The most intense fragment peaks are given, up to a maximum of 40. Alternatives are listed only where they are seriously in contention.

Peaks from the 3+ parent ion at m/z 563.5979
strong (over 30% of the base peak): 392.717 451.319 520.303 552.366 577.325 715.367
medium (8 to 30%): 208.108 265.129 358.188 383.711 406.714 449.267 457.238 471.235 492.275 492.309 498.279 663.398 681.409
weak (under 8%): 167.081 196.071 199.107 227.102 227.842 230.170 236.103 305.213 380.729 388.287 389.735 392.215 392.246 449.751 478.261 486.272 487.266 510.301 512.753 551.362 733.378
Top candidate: [+304.2071]-SGAGS[+79.9663]S[+79.9663]PETK[+304.2071] (99%)
Formula: C52[13C]14H113N13[15N]4O29P2
Calculated mass: 1687.7716 Da
Bond coverage: 8 of 9
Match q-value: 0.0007
From protein: Serine/arginine repetitive matrix protein 2 (SRRM2, Q9UQ35)
Species: Homo sapiens
Neutral mass: 1687.772 Da
Residues whose order the peaks leave open: none
Ions assigned: 552.366: y2, 451.319: y1, 520.303: b3, 577.325: b4, 681.409: y3, 663.398: y3-18, 449.267: b2, 492.309: a3, 305.213: tag ion, 227.102: PE internal, 380.729: y4-18^2+, 199.107: PE-28 internal, 392.246: b1, 389.735: y4^2+

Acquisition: The biological material was derived from Homo sapiens. Sample conditions: method: TMTpro 18-plex, Orbitrap HCD MS2. The proteins were cleaved with trypsin. Fragmented using HCD.